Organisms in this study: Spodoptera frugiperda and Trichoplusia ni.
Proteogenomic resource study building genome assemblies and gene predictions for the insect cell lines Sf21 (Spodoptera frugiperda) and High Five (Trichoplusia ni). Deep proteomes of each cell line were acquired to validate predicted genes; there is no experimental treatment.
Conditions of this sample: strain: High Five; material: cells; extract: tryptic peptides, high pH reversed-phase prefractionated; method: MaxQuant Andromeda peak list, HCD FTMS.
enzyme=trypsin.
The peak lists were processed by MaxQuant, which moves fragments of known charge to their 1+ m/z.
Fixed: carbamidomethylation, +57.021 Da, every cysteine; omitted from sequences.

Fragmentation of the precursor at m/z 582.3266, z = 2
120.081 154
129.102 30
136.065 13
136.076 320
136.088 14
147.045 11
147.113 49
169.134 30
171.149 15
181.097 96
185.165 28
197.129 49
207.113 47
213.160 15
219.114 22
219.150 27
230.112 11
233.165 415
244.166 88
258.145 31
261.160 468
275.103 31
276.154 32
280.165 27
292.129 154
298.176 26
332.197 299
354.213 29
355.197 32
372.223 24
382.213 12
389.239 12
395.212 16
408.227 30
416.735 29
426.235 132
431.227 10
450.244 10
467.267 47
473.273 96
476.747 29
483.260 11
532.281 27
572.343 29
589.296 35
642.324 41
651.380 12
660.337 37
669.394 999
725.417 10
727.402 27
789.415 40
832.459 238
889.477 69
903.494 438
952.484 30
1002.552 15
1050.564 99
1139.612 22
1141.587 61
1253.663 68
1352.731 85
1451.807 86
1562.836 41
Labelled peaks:
147.113 → y1 +K
244.166 → y2 +P
372.223 → y3 +Q
473.273 → y4 +T
572.343 → y5 +V
669.394 → y6 +P
832.459 → y7 +Y
416.735 → y7++
903.494 → y8 +A
1050.564 → y9 +F
261.160 → b2 +LF
332.197 → b3 +A
129.102 → y1-H2O
354.213 → y3-H2O
355.197 → y3-NH3
651.380 → y6-H2O
233.165 → a2
169.134 → int. PV-CO
197.129 → int. PV
219.114 → int. FA
230.112 → int. TQ
280.165 → int. PVT-H2O
298.176 → int. PVT
426.235 → int. PVTQ
431.227 → int. AYPV
120.081 → Imm-F
136.076 → Imm-Y
Plausible peptides:
#1 LFAYPVTQPK [0.99]
Modified residues: none | Theoretical neutral mass: 1162.6386 Da | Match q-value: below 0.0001 | Protein match: Echinoderm microtubule-associated protein-like 2 isoform X1 (LOC113495774, A0A7E5VQQ3) | Protein positions: 831-840 | Taxon: Trichoplusia ni | Precursor neutral mass: 1162.639 Da | Order not fixed by the main ion series: none